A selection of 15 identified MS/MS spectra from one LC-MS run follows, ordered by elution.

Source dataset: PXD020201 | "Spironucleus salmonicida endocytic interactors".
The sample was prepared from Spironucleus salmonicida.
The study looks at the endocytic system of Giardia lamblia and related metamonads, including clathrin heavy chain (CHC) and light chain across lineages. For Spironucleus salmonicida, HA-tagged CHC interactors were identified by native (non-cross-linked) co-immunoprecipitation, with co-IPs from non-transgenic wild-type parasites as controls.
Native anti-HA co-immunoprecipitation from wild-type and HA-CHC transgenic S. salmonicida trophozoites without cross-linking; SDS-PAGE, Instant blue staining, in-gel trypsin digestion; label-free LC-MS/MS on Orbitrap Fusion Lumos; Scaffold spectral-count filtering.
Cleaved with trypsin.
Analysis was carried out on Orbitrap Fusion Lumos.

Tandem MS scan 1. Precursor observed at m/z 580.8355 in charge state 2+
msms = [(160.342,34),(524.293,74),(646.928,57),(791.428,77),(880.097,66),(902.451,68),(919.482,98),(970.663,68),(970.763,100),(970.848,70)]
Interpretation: IKQSQISASAK
Estimated probability: 90%
Formula: C49H89N15O17
Taxon: Spironucleus salmonicida
Peak labels: {"y8": 791.428, "y9": 919.482, "y10++": 524.293, "y9-NH3": 902.451}

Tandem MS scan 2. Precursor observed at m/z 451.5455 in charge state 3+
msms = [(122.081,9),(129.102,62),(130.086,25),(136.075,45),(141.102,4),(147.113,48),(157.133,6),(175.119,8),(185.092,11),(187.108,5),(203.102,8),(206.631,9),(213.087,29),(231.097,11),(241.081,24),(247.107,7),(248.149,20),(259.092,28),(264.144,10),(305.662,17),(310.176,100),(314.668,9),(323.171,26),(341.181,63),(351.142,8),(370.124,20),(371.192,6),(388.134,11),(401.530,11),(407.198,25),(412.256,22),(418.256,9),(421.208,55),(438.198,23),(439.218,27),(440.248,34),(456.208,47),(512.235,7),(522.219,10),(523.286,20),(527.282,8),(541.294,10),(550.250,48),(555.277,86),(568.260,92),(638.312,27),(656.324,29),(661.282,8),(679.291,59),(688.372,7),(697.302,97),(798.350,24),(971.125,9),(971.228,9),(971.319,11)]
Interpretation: DPKDVTEEEYK
Estimated probability: 99%
Formula: C58H89N13O24
Taxon: Spironucleus salmonicida
Peak labels: {"y1": 147.113, "y2": 310.176, "y3": 439.218, "y4": 568.260, "y5": 697.302, "y6": 798.350, "b2": 213.087, "b3": 341.181, "b4": 456.208, "b5": 555.277, "b6": 656.324, "y1-H2O": 129.102, "y1-NH3": 130.086, "y3-H2O": 421.208, "y4-H2O": 550.250, "y5-H2O": 679.291, "b3-H2O": 323.171, "b4-H2O": 438.198, "b6-H2O": 638.312, "a2": 185.092, "a5": 527.282, "int TE-CO": 203.102, "int TE": 231.097, "int EE-H2O": 241.081, "int EE": 259.092, "int EEE-H2O": 370.124, "int EEE": 388.134, "int PKDV": 440.248, "int PKDVT": 541.294, "imm. Y": 136.075}

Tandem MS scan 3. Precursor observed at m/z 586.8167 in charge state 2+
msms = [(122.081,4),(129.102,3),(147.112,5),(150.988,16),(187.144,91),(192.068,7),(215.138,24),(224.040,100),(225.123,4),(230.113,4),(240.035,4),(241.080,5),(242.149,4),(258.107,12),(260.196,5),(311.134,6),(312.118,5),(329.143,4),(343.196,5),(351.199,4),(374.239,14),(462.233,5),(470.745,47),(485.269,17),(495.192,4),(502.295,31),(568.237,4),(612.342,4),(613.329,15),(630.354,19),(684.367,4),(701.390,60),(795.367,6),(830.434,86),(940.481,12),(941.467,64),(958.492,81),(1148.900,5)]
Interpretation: TLQEAQQNLK
Estimated probability: 99%
Formula: C49H85N15O18
Taxon: Spironucleus salmonicida
Peak labels: {"y1": 147.112, "y2": 260.196, "y3": 374.239, "y4": 502.295, "y5": 630.354, "y6": 701.390, "y6++": 351.199, "y7": 830.434, "y8": 958.492, "b2": 215.138, "b3": 343.196, "y1-H2O": 129.102, "y4-NH3": 485.269, "y5-NH3": 613.329, "y6-NH3": 684.367, "y8-H2O": 940.481, "y8-NH3": 941.467, "y8-H2O++": 470.745, "a2": 187.144, "int QE-CO": 230.113, "int LQ": 242.149, "int QE": 258.107, "int QEA-H2O": 311.134, "int QEA": 329.143}

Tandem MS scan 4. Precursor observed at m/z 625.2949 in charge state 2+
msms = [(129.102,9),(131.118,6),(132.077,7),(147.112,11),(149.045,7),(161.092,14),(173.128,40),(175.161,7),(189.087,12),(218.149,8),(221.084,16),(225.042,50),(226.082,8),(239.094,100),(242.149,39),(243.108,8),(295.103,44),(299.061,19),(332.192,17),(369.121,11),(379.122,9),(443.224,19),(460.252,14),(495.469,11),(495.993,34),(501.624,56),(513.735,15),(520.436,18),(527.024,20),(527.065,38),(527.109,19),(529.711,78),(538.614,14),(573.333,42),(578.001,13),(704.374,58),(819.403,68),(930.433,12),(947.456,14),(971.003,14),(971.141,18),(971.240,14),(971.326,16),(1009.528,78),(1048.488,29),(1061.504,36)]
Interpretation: STNQDMLQNAK
Estimated probability: 99%
Formula: C49H84N16O20S
Peak labels: {"y1": 147.112, "y2": 218.149, "y3": 332.192, "y4": 460.252, "y5": 573.333, "y6": 704.374, "y7": 819.403, "y8": 947.456, "y9": 1061.504, "b2": 189.087, "y1-H2O": 129.102, "y4-NH3": 443.224, "y8-NH3": 930.433, "a2": 161.092}

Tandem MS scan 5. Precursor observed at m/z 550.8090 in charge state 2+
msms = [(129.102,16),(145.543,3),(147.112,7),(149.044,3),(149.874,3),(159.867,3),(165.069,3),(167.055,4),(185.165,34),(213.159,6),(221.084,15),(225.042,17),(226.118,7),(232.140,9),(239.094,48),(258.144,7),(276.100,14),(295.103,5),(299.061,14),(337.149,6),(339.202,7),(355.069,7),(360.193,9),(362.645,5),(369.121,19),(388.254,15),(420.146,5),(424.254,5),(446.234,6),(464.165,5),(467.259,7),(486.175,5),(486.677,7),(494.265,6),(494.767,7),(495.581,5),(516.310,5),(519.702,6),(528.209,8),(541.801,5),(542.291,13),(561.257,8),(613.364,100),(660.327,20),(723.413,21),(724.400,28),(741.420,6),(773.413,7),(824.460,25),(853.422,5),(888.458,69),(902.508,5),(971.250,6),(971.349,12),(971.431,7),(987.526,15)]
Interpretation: IVM[+15.9949]QPQLQK
Estimated probability: 99%
Formula: C48H85N13O14S
Peak labels: {"y1": 147.112, "y3": 388.254, "y4": 516.310, "y5": 613.364, "y6": 741.420, "y7": 888.458, "y8": 987.526, "y8++": 494.265, "b2": 213.159, "b3": 360.193, "y1-H2O": 129.102, "y2-NH3": 258.144, "y6-NH3": 724.400, "y7-CH4SO": 824.460, "b4-CH4SO": 424.254, "a2": 185.165, "p-H2O++": 541.801, "p-NH3++": 542.291, "int QP": 226.118, "int M[+15.9949]Q": 276.100, "int PQL": 339.202, "int QPQL": 467.259, "y8++ iso1": 494.767}

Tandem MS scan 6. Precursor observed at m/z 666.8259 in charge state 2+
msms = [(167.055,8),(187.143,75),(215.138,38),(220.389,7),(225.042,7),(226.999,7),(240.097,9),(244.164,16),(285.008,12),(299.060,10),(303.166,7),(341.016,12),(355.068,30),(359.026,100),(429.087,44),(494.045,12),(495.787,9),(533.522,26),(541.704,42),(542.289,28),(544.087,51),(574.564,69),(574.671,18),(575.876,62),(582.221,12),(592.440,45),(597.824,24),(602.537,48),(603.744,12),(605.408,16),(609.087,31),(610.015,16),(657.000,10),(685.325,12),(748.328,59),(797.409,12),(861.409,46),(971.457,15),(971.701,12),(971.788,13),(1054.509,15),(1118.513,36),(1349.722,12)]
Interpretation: TIEQLNENM[+15.9949]PK
Estimated probability: 90%
Formula: C55H93N15O21S
Taxon: Spironucleus salmonicida
Peak labels: {"y2": 244.164, "y6": 748.328, "y7": 861.409, "y9": 1118.513, "b2": 215.138, "y7-CH4SO": 797.409, "y8-H2O": 971.457, "y9-CH4SO": 1054.509, "a2": 187.143}

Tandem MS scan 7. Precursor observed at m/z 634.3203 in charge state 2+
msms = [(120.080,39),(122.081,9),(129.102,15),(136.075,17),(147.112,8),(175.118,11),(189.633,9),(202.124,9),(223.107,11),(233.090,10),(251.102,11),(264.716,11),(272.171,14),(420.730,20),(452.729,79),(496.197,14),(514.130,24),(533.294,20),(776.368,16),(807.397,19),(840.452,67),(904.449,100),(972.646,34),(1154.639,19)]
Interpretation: YSLPSM[+15.9949]QQVAK
Estimated probability: 90%
Formula: C55H90N14O18S
Peak labels: {"y1": 147.112, "y7": 807.397, "y8": 904.449, "y8++": 452.729, "b2": 251.102, "y1-H2O": 129.102, "y8-CH4SO": 840.452, "y8-CH4SO++": 420.730, "b2-H2O": 233.090, "a2": 223.107, "imm. Y": 136.075}

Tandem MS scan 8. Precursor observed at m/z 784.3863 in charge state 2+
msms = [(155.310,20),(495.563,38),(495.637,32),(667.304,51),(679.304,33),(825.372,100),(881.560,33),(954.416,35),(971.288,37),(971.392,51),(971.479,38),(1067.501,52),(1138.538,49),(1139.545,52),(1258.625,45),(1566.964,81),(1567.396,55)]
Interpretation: STIQALEGTKNDYQ
Estimated probability: 90%
Formula: C66H106N18O26
Taxon: Spironucleus salmonicida
Peak labels: {"y5": 667.304, "y7": 825.372, "y8": 954.416, "y9": 1067.501, "y10": 1138.538, "b12": 1258.625, "y10 iso1": 1139.545}

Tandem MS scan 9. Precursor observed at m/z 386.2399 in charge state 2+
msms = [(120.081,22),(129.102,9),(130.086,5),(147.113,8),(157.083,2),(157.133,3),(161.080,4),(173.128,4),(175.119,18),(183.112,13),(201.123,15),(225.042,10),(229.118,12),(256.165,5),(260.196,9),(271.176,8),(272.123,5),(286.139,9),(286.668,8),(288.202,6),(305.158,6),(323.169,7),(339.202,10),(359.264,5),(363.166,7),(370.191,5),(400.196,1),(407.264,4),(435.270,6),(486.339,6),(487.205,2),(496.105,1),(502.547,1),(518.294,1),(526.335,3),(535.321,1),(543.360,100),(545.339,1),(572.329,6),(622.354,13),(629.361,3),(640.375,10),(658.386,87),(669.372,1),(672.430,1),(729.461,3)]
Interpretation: LDGVVLR
Estimated probability: 98%
Formula: C34H62N10O10
Taxon: Spironucleus salmonicida
Peak labels: {"y1": 175.119, "y2": 288.202, "y4": 486.339, "y5": 543.360, "y6": 658.386, "b2": 229.118, "b3": 286.139, "y2-NH3": 271.176, "y5-NH3": 526.335, "y6-H2O": 640.375, "a2": 201.123, "int GVV": 256.165, "int DGV": 272.123}

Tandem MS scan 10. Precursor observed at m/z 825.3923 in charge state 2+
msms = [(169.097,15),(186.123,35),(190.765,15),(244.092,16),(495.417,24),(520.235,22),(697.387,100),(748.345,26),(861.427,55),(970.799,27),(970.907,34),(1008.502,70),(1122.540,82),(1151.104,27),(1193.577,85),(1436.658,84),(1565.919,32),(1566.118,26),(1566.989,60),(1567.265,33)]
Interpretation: NVDQANFLEVESER
Estimated probability: 99%
Formula: C69H108N20O27
Taxon: Spironucleus salmonicida
Peak labels: {"y4": 520.235, "y6": 748.345, "y7": 861.427, "y8": 1008.502, "y9": 1122.540, "y10": 1193.577, "y12": 1436.658, "a2": 186.123, "int DQ": 244.092}

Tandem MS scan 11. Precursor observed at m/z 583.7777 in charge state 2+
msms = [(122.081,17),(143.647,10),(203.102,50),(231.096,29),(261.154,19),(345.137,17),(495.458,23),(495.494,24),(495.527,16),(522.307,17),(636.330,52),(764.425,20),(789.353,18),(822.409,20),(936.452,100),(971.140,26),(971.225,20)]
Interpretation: TENWDFINK
Estimated probability: 99%
Formula: C53H75N13O17
Taxon: Spironucleus salmonicida
Peak labels: {"y2": 261.154, "y5": 636.330, "y6": 822.409, "y7": 936.452, "b2": 231.096, "b3": 345.137, "a2": 203.102}

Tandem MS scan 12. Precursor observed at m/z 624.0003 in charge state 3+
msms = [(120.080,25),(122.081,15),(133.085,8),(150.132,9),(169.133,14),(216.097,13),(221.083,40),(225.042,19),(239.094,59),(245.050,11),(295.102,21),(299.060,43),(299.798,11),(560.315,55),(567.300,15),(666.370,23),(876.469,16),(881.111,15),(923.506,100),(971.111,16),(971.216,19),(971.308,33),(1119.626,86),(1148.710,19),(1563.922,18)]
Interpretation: FSQSTSIPVSGIVWHPK
Estimated probability: 90%
Formula: C87H132N22O24
Taxon: Spironucleus salmonicida
Peak labels: {"y4": 567.300, "y5": 666.370, "y8": 923.506, "y10": 1119.626, "y10++": 560.315, "int SQ": 216.097, "imm. F": 120.080}

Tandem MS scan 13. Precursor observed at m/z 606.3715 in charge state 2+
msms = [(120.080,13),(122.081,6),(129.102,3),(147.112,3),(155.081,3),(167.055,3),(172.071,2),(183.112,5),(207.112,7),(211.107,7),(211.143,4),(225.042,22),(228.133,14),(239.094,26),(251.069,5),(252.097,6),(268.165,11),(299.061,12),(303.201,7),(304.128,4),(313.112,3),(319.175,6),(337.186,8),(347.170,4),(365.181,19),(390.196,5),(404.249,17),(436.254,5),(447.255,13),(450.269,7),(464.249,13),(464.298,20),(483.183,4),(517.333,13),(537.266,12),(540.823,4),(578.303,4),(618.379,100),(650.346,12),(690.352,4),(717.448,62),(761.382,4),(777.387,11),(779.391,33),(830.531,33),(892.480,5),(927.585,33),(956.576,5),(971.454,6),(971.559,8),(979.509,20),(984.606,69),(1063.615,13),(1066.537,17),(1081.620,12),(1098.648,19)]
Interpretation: INGPLVTITGVK
Estimated probability: 99%
Formula: C55H98N14O16
Taxon: Spironucleus salmonicida
Peak labels: {"y1": 147.112, "y3": 303.201, "y4": 404.249, "y5": 517.333, "y6": 618.379, "y7": 717.448, "y8": 830.531, "y9": 927.585, "y9++": 464.298, "y10": 984.606, "y11": 1098.648, "b2": 228.133, "y1-H2O": 129.102, "y11-NH3": 1081.620, "y11-H2O++": 540.823, "b2-NH3": 211.107, "b4-NH3": 365.181, "int GP": 155.081, "int NG": 172.071, "int PL": 211.143, "int GPL": 268.165}
Looks chimeric with: FSSIEIFNEK, 2+, precursor 607.31. Ions: y3 390.196, y4 537.266, y5 650.346, y6 779.391, y7 892.480, y8 979.509, y9 1066.537

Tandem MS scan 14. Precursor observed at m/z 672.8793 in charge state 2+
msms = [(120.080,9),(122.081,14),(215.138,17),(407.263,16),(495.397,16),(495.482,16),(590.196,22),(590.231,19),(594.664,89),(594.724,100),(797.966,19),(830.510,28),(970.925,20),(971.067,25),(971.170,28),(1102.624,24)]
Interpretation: EINGTPNIVFLK
Estimated probability: 90%
Formula: C62H101N15O18
Taxon: Spironucleus salmonicida
Peak labels: {"y3": 407.263, "y7": 830.510, "y10": 1102.624, "a2": 215.138, "imm. F": 120.080}

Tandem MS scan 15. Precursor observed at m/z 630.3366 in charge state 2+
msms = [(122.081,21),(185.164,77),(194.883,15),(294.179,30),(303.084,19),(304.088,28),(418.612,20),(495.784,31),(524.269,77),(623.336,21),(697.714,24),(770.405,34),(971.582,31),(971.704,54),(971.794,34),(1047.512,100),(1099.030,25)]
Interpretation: LVNYFVTEFK
Estimated probability: 99%
Formula: C62H90N12O16
Peak labels: {"y2": 294.179, "y4": 524.269, "y5": 623.336, "y6": 770.405, "y8": 1047.512, "a2": 185.164}